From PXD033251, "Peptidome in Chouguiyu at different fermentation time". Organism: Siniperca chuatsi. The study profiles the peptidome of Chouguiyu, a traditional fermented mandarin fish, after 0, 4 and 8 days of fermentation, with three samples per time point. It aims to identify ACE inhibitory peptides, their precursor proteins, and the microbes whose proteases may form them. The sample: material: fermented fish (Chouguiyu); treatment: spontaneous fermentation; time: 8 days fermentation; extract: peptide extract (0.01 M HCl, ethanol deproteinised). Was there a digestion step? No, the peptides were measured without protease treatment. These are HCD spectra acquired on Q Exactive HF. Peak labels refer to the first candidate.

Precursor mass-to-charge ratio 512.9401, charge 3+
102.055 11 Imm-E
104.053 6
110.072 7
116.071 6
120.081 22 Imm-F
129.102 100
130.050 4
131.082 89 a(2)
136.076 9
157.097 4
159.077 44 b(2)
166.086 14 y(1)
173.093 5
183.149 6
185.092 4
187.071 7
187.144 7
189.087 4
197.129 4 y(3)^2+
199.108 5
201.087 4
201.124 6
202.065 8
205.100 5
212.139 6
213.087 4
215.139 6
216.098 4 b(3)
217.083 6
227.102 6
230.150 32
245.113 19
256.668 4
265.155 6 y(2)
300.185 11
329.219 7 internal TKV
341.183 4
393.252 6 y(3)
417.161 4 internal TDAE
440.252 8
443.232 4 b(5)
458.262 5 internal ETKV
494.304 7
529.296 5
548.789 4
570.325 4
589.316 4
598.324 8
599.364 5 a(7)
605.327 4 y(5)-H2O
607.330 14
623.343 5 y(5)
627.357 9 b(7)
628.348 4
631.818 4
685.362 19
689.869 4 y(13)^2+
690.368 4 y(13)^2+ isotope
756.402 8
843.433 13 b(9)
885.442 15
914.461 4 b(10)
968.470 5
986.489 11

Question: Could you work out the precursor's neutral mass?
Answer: Multiplying (m/z − 1.00728) by 3 gives a neutral mass of 1535.798 Da.

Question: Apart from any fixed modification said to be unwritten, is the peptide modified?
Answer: Modifications to report: none.

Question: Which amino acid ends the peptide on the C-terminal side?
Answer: Phenylalanine (F).

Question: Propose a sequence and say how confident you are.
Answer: SAGARALTDAETKVF
Estimated confidence: 99%

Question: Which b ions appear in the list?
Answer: b2, b3, b5, b7, b9 and b10.